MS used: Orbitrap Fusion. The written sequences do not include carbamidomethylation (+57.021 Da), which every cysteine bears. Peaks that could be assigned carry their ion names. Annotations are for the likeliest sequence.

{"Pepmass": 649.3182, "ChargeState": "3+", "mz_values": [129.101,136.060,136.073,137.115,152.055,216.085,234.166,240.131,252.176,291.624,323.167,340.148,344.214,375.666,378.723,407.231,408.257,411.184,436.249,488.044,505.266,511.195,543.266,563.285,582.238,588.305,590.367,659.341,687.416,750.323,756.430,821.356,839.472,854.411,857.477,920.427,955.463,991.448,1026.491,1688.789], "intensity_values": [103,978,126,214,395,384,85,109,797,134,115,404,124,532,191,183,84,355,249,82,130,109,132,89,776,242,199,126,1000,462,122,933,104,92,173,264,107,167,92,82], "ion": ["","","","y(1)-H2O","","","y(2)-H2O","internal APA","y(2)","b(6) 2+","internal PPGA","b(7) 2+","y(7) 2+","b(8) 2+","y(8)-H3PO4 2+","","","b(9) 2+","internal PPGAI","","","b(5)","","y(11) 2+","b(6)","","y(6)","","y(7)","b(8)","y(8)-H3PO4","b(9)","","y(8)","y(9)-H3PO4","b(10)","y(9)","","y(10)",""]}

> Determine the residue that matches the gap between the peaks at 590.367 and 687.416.
For a gap of 97.049, the match is proline (P), with residue mass 97.053.

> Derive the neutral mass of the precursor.
Mass (neutral) 1944.933 Da, computed as (m/z − 1.00728) × 3.

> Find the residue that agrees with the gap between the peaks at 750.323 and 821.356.
Observed difference: 71.033. Matching residue: alanine (A). Residue mass: 71.037.

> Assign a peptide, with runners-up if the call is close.
1. HGGVCAPAAVATS(+79.97)PPGAIPK(+8.01)	0.99